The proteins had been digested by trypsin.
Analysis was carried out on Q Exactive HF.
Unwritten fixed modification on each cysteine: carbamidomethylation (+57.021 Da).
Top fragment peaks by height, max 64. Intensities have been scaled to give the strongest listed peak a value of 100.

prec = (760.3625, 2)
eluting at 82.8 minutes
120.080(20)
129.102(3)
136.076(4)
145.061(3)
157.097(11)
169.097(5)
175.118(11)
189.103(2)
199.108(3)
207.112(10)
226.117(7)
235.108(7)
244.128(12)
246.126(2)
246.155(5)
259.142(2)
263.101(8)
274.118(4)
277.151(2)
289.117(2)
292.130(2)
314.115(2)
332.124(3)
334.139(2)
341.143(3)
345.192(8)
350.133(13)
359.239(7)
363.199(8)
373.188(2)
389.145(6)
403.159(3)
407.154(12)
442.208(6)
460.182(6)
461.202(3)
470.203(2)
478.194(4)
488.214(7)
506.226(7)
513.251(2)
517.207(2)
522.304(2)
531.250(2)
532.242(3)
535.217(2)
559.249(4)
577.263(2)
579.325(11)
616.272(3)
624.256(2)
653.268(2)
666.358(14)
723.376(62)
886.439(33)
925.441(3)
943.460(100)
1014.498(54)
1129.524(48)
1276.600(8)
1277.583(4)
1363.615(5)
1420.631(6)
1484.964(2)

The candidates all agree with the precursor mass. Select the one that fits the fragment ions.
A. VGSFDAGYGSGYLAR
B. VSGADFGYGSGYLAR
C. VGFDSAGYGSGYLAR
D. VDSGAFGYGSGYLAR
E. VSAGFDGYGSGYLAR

A fits best.

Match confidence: 99%
Peak assignments: 120.080 imm. F; 129.102 a2; 136.076 imm. Y; 145.061 internal-GS; 157.097 b2; 175.118 y1; 207.112 internal-SF-CO; 226.117 b3-H2O; 235.108 internal-SF; 244.128 b3; 246.155 y2; 263.101 internal-FD; 274.118 internal-GSF-H2O; 277.151 internal-YL; 292.130 internal-GSF; 332.124 internal-SFD-H2O; 334.139 internal-FDA; 350.133 internal-SFD; 359.239 y3; 373.188 b4-H2O; 407.154 internal-GSFD; 488.214 b5-H2O; 506.226 b5; 522.304 y4; 559.249 b6-H2O; 577.263 b6; 579.325 y5; 616.272 b7-H2O; 666.358 y6; 723.376 y7; 886.439 y8; 925.441 y9-H2O; 943.460 y9; 1014.498 y10; 1129.524 y11; 1276.600 y12; 1363.615 y13; 1420.631 y14